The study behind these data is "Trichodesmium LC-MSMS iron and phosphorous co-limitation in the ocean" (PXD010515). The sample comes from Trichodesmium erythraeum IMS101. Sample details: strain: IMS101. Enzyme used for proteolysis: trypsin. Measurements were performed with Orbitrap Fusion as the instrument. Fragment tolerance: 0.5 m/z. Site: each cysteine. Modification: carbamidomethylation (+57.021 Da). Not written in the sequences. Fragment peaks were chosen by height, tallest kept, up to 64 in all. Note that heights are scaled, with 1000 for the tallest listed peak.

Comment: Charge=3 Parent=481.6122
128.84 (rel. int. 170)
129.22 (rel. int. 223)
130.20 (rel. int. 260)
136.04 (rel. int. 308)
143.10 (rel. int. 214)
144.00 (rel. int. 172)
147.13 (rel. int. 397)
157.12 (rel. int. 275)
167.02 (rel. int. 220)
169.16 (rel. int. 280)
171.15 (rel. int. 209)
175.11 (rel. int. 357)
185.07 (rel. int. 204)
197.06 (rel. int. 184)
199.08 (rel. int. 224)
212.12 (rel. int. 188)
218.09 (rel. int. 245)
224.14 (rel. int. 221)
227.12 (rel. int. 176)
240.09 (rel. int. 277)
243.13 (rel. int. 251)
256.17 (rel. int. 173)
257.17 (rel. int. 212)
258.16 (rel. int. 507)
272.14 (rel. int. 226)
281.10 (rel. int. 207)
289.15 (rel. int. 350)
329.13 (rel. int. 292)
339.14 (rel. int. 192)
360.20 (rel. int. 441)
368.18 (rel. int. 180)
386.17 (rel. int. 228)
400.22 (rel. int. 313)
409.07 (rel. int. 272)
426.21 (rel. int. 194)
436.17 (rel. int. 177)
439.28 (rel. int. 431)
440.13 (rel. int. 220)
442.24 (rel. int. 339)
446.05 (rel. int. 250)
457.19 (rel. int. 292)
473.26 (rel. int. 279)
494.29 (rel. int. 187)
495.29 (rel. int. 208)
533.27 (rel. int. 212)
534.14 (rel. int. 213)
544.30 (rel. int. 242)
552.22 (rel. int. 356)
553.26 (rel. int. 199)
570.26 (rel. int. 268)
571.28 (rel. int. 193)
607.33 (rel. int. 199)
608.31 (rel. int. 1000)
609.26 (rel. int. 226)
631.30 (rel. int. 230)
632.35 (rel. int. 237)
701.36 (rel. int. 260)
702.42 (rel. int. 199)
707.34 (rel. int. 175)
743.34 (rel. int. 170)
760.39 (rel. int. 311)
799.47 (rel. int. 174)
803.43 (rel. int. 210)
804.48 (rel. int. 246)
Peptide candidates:
- EKQIAIESALAAAK [0.98]
Modified residues: none | Chemical formula: C63H111N17O21 | Precursor error: +0.5 ppm | Intensity explained: 25% | Bonds covered: 11 of 13 | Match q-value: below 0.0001 | Protein: 3'(2'),5'-bisphosphate nucleotidase (Tery_1792, Q114M3) | Organism: Trichodesmium erythraeum
Labelled peaks:
| m/z | ion |
|---|---|
| 147.13 | y1+ |
| 218.09 | y2+ |
| 240.09 | b2-H2O+ |
| 258.16 | b2+ |
| 272.14 | y3-NH3+ |
| 289.15 | y3+ |
| 360.20 | y4+ |
| 368.18 | b3-H2O+ |
| 386.17 | b3+ |
| 473.26 | y5+ |
| 544.30 | y6+ |
| 570.26 | b5+ |
| 631.30 | y7+ |
| 760.39 | y8+ |